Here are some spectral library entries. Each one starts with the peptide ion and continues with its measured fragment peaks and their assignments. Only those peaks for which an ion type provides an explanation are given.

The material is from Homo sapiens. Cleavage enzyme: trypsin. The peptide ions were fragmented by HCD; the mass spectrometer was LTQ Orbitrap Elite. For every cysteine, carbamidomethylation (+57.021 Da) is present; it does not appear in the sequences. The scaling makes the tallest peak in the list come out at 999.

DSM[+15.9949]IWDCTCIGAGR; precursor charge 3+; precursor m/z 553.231
133.0426 322 Imm-C(cam)
175.1188 158 y1
303.1762 174 y3
332.0915 91 b3-H2O
350.1005 430 b3
360.1972 999 y4
463.1853 194 b4
473.2839 482 y5
633.3107 387 y6
649.2620 101 b5
734.3599 155 y7
Estimated confidence: secure

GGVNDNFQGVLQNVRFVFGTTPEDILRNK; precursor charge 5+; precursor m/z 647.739
120.0806 999 Imm-F
129.1021 221 y1-H2O
214.1190 88 b3
230.0773 136 ND internal
242.1491 76 LQ internal
443.1909 72 b5
491.1884 68 NDNF internal
492.7766 685 y8^2
530.3381 82 y4
540.2029 118 b6-NH3
543.2988 136 y9^2
557.2347 70 b6
643.4258 107 y5
669.3664 67 y17^3
687.2682 80 b7-NH3
695.8638 71 y12^2
696.3651 112 y12^2+i
704.2960 68 b7
712.0499 88 y18^3
749.7426 104 y19^3
758.4487 204 y6
872.3500 83 b9-NH3
887.4902 106 y7
967.5247 76 y8-NH3
984.5486 884 y8
1003.5375 92 y17^2
1085.5979 69 y9
1124.1132 67 y19^2
1243.6825 94 y11
Estimated confidence: secure

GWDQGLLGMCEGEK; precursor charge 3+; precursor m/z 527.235
129.1016 246 y1-H2O
133.0422 81 Imm-C(cam)
147.1128 130 y1
159.0915 172 Imm-W
216.1127 198 a2
244.1079 138 b2
301.1139 160 DQG internal
333.1779 224 y3
349.1010 86 GMC internal
444.2071 98 y4-H2O
462.2143 194 y4
622.2515 513 y5
639.2843 90 b6-H2O
753.2877 157 y6
810.3138 999 y7
923.3922 222 y8
Estimated confidence: secure

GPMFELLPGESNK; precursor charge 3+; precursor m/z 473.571
120.0806 145 Imm-F
127.0864 57 a2
129.1023 262 y1-H2O
130.0863 68 y1-NH3
147.1124 86 y1
155.0809 146 b2
201.1044 46 PM-CO internal
229.0994 85 PM internal
244.1282 48 y2-NH3
268.1645 49 LPG internal
284.1232 120 PGE internal
286.1223 47 b3
316.1558 713 y6^2
348.1845 128 y3
371.1556 105 PGES internal
390.2038 55 FEL internal
477.2245 56 y4
517.2194 44 y5-NH3
534.2488 446 y5
544.2243 51 b5-H2O
562.2308 151 b5
614.2827 80 y6-NH3
631.3039 999 y6
647.3193 122 a6
675.3129 149 b6
Estimated confidence: secure

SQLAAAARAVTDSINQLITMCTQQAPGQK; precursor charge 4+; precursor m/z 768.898
129.1023 57 y1-H2O
133.0429 74 Imm-C(cam)
147.1130 63 y1
199.0714 61 b2-NH3
216.0980 770 b2
243.1087 187 NQ internal
283.1396 105 PGQ internal
329.1816 220 b3
332.1927 64 y3
356.1931 74 INQ internal
400.2210 76 b4
429.2456 999 y4
500.2827 265 y5
612.8207 102 b13-H2O^2
621.8259 112 b13^2
628.3400 123 y6
756.3987 124 y7
790.9080 58 b16-NH3^2
799.4184 175 b16^2
855.9649 85 b17^2
857.4515 194 y8
939.5376 178 b10
1017.4799 270 y9
1040.5858 58 b11
1148.5199 138 y10
1155.6177 66 b12
1242.6454 100 b13
1249.5658 331 y11
1355.7329 119 b14
1362.6521 105 y12
1469.7777 56 b15
Estimated confidence: secure